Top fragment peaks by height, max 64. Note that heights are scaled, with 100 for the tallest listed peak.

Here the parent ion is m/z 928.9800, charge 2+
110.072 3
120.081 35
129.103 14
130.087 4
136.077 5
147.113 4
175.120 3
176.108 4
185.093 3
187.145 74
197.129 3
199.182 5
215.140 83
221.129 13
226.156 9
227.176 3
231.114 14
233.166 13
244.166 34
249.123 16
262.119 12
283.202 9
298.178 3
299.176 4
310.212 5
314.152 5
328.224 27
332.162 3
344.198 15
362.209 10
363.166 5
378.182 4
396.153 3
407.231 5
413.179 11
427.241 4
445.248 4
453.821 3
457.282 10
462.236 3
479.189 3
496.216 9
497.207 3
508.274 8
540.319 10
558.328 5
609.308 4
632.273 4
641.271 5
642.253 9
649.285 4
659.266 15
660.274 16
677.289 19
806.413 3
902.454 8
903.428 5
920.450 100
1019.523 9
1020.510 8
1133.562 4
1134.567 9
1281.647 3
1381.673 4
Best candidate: TLLFTFNVPGSGNTYPK selected as M+1
Assignment confidence: high, 90%
Alternatives: none
Mods: none
Elemental formula: C87H130N20O25
Calculated mass: 1854.9516 Da
Matched intensity: 75%
Bond coverage: 10 of 16
Source protein: PAT complex subunit CCDC47 (CCDC47, Q96A33)
Residues: 358-374
Precursor neutral mass: 1855.945 Da (M+1 peak)
Peak identities: Imm-F 120.081, y1-H2O 129.103, y1-NH3 130.087, Imm-Y 136.077, y1 147.113, a2 187.145, b2-H2O 197.129, int. LL-CO 199.182, b2 215.140, int. FT-CO 221.129, y2-H2O 226.156, int. LL 227.176, int. FT-H2O 231.114, y2 244.166, int. FT 249.123, int. FN 262.119, b3-H2O 310.212, b3 328.224, int. LFT-H2O 344.198, int. LFT 362.209, int. TFN 363.166, y3 407.231, int. PGSGN 413.179, b4-H2O 457.282, int. TFNV 462.236, y4 508.274, b5-H2O 558.328, y9-NH3 903.428, y9 920.450, y10 1019.523, y11 1133.562, y11 isotope 1134.567, y13 1381.673

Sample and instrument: In terms of species, the sample is from Homo sapiens. Enzyme: trypsin. Fragmentation used: HCD.